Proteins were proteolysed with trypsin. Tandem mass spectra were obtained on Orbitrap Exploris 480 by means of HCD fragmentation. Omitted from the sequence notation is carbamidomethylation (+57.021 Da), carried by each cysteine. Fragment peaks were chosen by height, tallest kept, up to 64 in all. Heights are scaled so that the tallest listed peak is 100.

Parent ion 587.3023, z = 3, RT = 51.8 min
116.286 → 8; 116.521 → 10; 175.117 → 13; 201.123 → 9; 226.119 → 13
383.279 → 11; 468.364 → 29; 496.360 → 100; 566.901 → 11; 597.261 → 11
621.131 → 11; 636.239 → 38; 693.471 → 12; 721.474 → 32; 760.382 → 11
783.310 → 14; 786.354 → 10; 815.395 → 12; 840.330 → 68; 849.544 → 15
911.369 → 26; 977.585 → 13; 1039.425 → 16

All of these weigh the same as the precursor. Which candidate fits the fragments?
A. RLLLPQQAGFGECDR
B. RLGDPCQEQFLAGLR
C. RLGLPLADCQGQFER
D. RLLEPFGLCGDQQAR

Answer: A
Matched b and y fragment ions: 10 for A, 1 for B, 4 for C and 2 for D.

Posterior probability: 99%
Peak assignments:
175.117  y1 +R
636.239  y5
783.310  y6 +F
840.330  y7 +G
911.369  y8 +A
1039.425  y9 +Q
383.279  b3 +RLL
496.360  b4 +L
721.474  b6 +PQ
977.585  b9 +QAG
468.364  a4
693.471  a6
226.119  PQ internal